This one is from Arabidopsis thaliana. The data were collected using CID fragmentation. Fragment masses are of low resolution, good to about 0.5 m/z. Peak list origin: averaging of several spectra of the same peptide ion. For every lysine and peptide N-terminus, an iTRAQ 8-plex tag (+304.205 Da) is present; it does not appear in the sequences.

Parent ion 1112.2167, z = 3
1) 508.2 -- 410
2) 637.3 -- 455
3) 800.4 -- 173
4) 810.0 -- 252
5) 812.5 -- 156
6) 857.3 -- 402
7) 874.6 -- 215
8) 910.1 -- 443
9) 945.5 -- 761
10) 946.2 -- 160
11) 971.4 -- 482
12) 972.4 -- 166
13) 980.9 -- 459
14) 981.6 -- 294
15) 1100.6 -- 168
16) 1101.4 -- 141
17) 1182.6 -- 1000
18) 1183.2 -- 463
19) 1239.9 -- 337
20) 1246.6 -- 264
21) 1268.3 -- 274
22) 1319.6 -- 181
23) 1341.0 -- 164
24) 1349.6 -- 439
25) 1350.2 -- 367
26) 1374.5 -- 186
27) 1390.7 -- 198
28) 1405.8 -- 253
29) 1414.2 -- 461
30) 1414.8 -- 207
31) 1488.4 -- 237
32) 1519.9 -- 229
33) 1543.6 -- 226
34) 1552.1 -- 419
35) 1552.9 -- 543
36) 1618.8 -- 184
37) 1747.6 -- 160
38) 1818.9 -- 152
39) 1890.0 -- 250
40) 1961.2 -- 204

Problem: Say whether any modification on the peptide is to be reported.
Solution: Yes, it carries oxidation on M7.

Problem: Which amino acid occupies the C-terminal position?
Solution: The residue is leucine or isoleucine (L/I).

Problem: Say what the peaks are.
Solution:
- y5, 637.3
- y6, 800.4
- y7, 857.3
- y8, 971.4
- y10, 1246.6
- y11, 1374.5
- y26++, 1414.2
- b5, 812.5
- b10, 1319.6
- b11, 1390.7
- b12, 1519.9
- b13, 1618.8
- b13++, 810.0
- b14, 1747.6
- b14++, 874.6
- b15, 1818.9
- b15++, 910.1
- b16, 1890.0
- b16++, 945.5
- b17, 1961.2
- b17++, 980.9
- b20++, 1182.6
- b21++, 1239.9
- b22++, 1268.3
- b23++, 1349.6
- y8 isotope, 972.4

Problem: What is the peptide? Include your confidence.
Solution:
* GFGFVTM(+15.99)STAAEVEAAAQQFNGYVSRYL [99%]